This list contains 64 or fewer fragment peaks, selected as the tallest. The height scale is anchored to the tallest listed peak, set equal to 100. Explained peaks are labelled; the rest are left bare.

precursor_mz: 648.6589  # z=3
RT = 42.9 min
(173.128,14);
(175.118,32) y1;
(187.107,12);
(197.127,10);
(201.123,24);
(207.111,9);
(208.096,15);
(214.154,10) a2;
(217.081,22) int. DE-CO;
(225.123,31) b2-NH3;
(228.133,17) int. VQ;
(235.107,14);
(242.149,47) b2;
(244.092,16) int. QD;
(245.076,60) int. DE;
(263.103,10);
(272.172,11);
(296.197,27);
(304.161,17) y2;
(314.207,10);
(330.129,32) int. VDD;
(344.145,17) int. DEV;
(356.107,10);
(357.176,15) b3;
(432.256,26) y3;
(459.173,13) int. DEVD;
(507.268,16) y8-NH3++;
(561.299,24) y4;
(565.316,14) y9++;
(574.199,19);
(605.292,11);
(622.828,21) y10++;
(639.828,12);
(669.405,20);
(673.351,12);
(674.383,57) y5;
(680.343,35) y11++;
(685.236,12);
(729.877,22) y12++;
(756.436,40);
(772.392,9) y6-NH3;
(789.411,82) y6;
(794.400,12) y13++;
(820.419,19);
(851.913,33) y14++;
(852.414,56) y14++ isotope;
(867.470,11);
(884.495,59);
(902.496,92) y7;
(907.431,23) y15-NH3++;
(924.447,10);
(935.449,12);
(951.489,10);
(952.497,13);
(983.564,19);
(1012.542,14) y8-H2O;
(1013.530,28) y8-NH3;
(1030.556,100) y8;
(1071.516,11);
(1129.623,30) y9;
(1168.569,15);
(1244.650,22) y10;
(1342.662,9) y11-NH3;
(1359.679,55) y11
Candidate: LQDEVDDVQLN(+0.98)LEKER, 99%
Formula: C81H134N22O33 | Monoisotopic mass: 1942.9484 Da | Backbone bonds with an ion: 14 of 15 | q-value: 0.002 | Observed mass: 1942.955 Da | Order not shown by the fragments: L1-Q2

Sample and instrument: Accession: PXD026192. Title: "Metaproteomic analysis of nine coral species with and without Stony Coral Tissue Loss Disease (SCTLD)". Conditions of this sample: organism: Pseudodiploria clivosa; material: coral nubbin (tissue with skeleton). The protease here was trypsin. The data come from Orbitrap Fusion Lumos.